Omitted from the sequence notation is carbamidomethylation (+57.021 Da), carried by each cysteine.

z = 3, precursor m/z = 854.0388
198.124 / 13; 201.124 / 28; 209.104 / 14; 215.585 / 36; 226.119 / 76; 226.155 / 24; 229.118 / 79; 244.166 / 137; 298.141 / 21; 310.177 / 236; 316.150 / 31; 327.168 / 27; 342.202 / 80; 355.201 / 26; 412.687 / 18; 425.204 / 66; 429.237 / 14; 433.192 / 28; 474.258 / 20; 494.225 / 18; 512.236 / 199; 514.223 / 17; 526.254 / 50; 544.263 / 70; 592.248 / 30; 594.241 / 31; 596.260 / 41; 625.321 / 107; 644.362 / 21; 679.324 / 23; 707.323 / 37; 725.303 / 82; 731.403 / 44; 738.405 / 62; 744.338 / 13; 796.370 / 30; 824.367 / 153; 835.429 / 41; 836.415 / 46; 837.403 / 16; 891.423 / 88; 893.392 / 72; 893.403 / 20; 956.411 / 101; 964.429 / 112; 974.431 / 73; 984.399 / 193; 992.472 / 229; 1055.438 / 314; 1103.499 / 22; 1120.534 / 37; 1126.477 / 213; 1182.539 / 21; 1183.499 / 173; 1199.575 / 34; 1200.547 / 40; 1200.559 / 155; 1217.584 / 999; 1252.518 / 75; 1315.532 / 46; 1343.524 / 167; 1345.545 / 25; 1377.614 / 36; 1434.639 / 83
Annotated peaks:
- y2+ +PK, 244.17
- y4+ +TE, 474.26
- y6+ +GL, 644.36
- y7+ +S, 731.40
- y8+ +C, 891.42
- y9+ +T, 992.47
- y10+ +Q, 1120.53
- y11+ +P, 1217.58
- y12+ +C, 1377.61
- y13+ +G, 1434.64
- b2+ +AH, 209.10
- b4+ +SH, 433.19
- b5+ +Y, 596.26
- b6+ +E, 725.30
- b7+ +V, 824.37
- b7++, 412.69
- b8+ +C, 984.40
- b9+ +A, 1055.44
- b10+ +A, 1126.48
- b11+ +G, 1183.50
- b11++, 592.25
- b12+ +C, 1343.52
- y2-H2O+, 226.16
- y3-H2O+, 355.20
- y4-NH3++, 229.12
- y10-NH3+, 1103.50
- y11-H2O+, 1199.58
- y11-NH3+, 1200.56
- y14-H2O++, 744.34
- y18-NH3++, 974.43
- a7+, 796.37
- a8+, 956.41
- a12+, 1315.53
- PQ-CO internal, 198.12
- PQ internal, 226.12
- PQT internal, 327.17
Likeliest peptide: AHSHYEVCAAGCPQTCSGLTEPK, probability 0.99
PTMs: only the fixed ones
Precursor error: +0.2 ppm
Bond coverage: 17 of 22
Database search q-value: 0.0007
Neutral mass: 2559.095 Da
Residues whose order the peaks leave open: A1-H2, S3-H4, G18-L19, T20-E21, P22-K23

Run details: Sample species: Danio rerio. Experimental condition: material: regenerating mandible tissue. Proteolytic enzyme: trypsin. The experiment used Q Exactive HF as its mass spectrometer. Fragment m/z values are singly charged equivalents where a charge could be assigned, and as recorded otherwise.